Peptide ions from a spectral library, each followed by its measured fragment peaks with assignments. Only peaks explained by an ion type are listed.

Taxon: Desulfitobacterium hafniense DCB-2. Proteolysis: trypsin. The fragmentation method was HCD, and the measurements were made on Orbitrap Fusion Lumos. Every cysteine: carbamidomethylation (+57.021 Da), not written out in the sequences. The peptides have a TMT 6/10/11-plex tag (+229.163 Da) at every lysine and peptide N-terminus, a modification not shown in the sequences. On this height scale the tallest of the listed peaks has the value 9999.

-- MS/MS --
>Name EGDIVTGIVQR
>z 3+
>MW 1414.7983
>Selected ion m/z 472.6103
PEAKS
[158.094, 172](y1-NH3) [159.078, 167](TG internal) [175.120, 1063](y1)
[201.125, 134](VT internal) [228.136, 348](VQ internal) [230.172, 300](tag ion)
[272.163, 446](TGI internal) [286.153, 709](y2-NH3) [303.180, 503](y2)
[331.221, 110](a1) [359.216, 319](b1) [371.232, 127](IVTG internal)
[385.223, 321](y3-NH3) [402.249, 1564](y3) [416.238, 257](b2)
[515.334, 685](y4) [531.266, 9999](b3) [572.356, 2367](y5)
[616.355, 593](a4) [644.351, 3759](b4) [655.393, 116](y6-H2O)
[673.404, 3188](y6) [715.424, 224](a5) [743.419, 629](b5)
[754.462, 120](y7-H2O) [772.472, 232](y7) [901.489, 198](b7)
Reliability: 99%

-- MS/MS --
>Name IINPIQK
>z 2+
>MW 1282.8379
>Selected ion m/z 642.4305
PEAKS
[183.150, 448](PI-CO internal) [211.145, 285](PI internal) [228.136, 466](IN internal)
[230.171, 9999](tag ion) [315.261, 3798](a1) [325.189, 499](INP internal)
[339.205, 475](PIQ internal) [343.257, 5327](b1) [376.278, 2312](y1)
[428.347, 586](a2) [456.342, 2866](b2) [487.311, 642](y2-NH3)
[504.338, 2934](y2) [542.390, 749](a3) [570.385, 4133](b3)
[617.423, 732](y3) [633.918, 512](precursor-NH3 2+) [667.439, 682](b4)
[714.476, 5732](y4) [752.528, 503](a5) [780.524, 899](b5)
[811.493, 415](y5-NH3) [828.520, 2491](y5) [908.583, 544](b6)
[941.605, 2120](y6)
Reliability: 99%

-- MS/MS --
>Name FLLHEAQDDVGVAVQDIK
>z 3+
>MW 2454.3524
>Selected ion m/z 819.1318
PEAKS
[110.072, 5128](imm(H)) [230.172, 9999](tag ion) [370.740, 2300](b4 2+)
[376.279, 7222](y1) [377.242, 1691](b1) [435.262, 2703](b5 2+)
[470.781, 2024](b6 2+) [489.364, 4636](y2) [490.327, 4426](b2)
[603.412, 5843](b3) [649.838, 4907](b9 2+) [727.884, 1967](b11 2+)
[732.451, 2614](y4) [831.521, 1757](y5) [869.514, 2104](b5)
[902.557, 1953](y6)
Reliability: 99%

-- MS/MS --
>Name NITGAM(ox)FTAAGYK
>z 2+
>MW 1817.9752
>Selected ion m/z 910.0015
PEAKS
[230.171, 9304](tag ion) [316.220, 3731](a1) [344.215, 9999](b1)
[376.278, 3708](y1) [429.305, 3992](a2) [457.300, 3915](b2)
[530.354, 731](a3) [539.343, 1777](y2) [558.349, 2405](b3)
[596.365, 3992](y3) [615.371, 2825](b4) [658.414, 1716](a5)
[667.402, 2824](y4) [686.409, 3774](b5) [738.440, 3441](y5)
[769.446, 1937](b6-CH4SO) [839.488, 1534](y6) [916.516, 853](b7-CH4SO)
[917.518, 931](b7-CH4SO M+1) [986.557, 1104](y7) [1017.564, 1053](b8-CH4SO)
[1018.567, 1304](b8-CH4SO M+1) [1069.595, 877](y8-CH4SO) [1088.602, 670](b9-CH4SO)
Reliability: 99%